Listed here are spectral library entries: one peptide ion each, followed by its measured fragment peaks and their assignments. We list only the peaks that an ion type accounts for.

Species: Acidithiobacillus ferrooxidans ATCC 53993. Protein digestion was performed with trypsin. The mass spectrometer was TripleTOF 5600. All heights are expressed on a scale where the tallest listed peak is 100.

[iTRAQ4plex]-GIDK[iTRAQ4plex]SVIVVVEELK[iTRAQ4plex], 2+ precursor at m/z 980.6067
145.11:40 cleaved tag
291.21:59 y1
404.31:69 y2
430.24:80 b3
533.34:28 y3
600.37:26 b9²⁺
644.38:20 y4-H2O
662.39:41 y4
702.45:50 b4
744.41:16 y5-NH3
761.47:75 y5
770.46:20 b12-NH3²⁺
771.45:48 b5-H2O
789.49:44 b5
860.51:83 y6
870.53:35 b6-H2O
959.59:33 y7
971.58:22 p-H2O²⁺
1001.64:100 b7
1055.64:17 y8-NH3
1072.68:66 y8
1100.69:55 b8
1199.77:59 b9
1530.97:25 y11
1556.90:60 b12
Certainty: 0.99

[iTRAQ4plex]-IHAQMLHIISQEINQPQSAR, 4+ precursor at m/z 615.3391
110.07:59 imm H
158.09:10 y1-NH3
175.12:19 y1
297.68:11 b4²⁺
333.19:19 y3
395.25:17 b2
444.21:11 y4-NH3
461.25:22 y4
466.29:21 b3
468.22:11 internal-NQPQ
541.28:21 y5-NH3
558.30:100 y5
566.35:12 a4
594.35:57 b4
669.33:22 y6-NH3
686.37:15 y6
725.38:57 b5
783.38:16 y7-NH3
800.40:36 y7
838.47:80 b6
947.53:10 a7
975.53:81 b7
1088.61:22 b8
1201.71:11 b9
1270.70:12 b10-H2O
1545.83:10 b12
Certainty: 0.99

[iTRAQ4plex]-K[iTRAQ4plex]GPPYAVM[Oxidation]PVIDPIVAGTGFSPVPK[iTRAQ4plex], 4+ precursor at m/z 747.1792
120.08:7 imm F
145.11:5 cleaved tag
183.15:5 internal-PI-CO
211.14:4 internal-PI
235.11:2 internal-YA
245.09:3 internal-M[Oxidation]P
291.21:19 y1
326.17:5 internal-IDP
344.16:4 internal-VM[Oxidation]P
388.27:100 y2
425.24:16 internal-PVID
522.29:2 internal-PVIDP
584.39:12 y4
671.42:9 y5
801.48:3 y6-NH3
803.50:10 a5
818.49:2 y6
831.50:13 b5
874.54:13 a6
902.53:54 b6
1001.61:19 b7
1033.56:3 y9
1084.64:6 b8-CH4SO
1104.63:4 y10
1148.64:18 b8
1316.75:7 y12
1344.74:8 b10
1508.86:9 b12-CH4SO
1572.86:10 b12
Certainty: 0.99